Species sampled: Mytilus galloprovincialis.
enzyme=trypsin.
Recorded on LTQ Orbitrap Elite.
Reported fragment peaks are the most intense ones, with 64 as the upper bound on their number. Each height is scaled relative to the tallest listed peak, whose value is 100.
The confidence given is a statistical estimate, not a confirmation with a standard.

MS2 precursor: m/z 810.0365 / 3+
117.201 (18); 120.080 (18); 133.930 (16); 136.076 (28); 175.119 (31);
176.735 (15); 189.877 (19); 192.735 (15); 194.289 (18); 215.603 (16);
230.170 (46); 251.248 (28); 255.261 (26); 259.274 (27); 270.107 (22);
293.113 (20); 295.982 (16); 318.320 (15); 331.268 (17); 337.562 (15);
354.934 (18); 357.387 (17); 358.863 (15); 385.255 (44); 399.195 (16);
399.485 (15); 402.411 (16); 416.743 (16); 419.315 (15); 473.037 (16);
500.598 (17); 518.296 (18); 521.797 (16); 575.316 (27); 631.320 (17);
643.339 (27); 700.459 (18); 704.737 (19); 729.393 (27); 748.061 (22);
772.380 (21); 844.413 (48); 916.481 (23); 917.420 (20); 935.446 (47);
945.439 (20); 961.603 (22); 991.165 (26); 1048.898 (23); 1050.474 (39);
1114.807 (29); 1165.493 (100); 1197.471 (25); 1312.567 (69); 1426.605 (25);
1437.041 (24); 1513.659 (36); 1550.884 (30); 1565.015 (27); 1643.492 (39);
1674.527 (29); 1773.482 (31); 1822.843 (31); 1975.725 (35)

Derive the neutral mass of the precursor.
2427.088 Da, which is the difference m/z − 1.00728 multiplied by 3.

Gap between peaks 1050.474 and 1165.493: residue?
It works out to 115.019, which fits aspartate (D) (residue mass 115.027).

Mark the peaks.
y1 +R: 175.119
y3 +PL: 385.255
y5 +EE: 643.339
y6 +E: 772.380
y7 +Y: 935.446
y8 +D: 1050.474
y9 +D: 1165.493
y10 +F: 1312.567
y11 +N: 1426.605
y12 +S: 1513.659
b2 +C[Carbamidomethyl]K[TMT6plex]: 518.296
b3 +G: 575.316
b5 +PG: 729.393
b6 +D: 844.413
int(PGD): 270.107
imm F: 120.080
imm Y: 136.076
tag ion: 230.170

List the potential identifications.
C[Carbamidomethyl]K[TMT6plex]GPGDASNFDDYEEEPLR [high]